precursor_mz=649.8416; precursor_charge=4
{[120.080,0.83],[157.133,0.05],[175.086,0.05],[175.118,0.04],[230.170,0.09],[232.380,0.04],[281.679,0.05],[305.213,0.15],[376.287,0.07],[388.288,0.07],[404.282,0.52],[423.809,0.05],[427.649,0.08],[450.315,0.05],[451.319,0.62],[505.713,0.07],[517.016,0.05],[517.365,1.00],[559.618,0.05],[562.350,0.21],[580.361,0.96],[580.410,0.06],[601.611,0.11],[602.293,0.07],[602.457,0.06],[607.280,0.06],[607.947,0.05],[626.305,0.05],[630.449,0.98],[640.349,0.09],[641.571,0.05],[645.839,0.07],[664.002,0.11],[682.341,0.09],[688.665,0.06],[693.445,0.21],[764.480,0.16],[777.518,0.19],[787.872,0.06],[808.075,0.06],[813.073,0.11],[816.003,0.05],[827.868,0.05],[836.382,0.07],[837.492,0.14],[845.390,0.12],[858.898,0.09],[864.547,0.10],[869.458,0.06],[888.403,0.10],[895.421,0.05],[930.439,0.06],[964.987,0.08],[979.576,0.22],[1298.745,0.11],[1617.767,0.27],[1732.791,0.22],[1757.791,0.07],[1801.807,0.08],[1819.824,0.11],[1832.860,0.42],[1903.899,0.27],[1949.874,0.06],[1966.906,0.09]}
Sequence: [TMTpro]-VLLFSDGNSQGATAEAIEK[TMTpro] and a calcium ion in place of two protons (+37.947 Da), position not fixed by the fragments 90%
Protein match: Collagen alpha-1(VI) chain (Col6a1, Q04857)
Measured neutral mass: 2595.337 Da
Peaks accounted for: 120.080 is imm(F) | 281.679 is y2-H2O^2+ | 305.213 is whole tag | 376.287 is a1 | 404.282 is b1 | 451.319 is y1 | 517.365 is b2 | 562.350 is y2-H2O | 580.361 is y2 | 602.457 is a3 | 630.449 is b3 | 693.445 is y3 | 764.480 is y4 | 777.518 is b4 | 864.547 is b5 | 979.576 is b6 | 1617.767 is y13 | 1732.791 is y14 | 1801.807 is y15-H2O | 1819.824 is y15 | 1832.860 is b15 | 1903.899 is b16 | 1949.874 is y16-NH3 | 1966.906 is y16

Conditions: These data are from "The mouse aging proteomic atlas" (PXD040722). Species of origin: Mus musculus. Conditions of this sample: strain: C57BL/6J; genotype: wild type; mixed in run: ages 6, 15, 24 and 30 months. The enzyme used for digestion was trypsin. MS used: Orbitrap Fusion Lumos.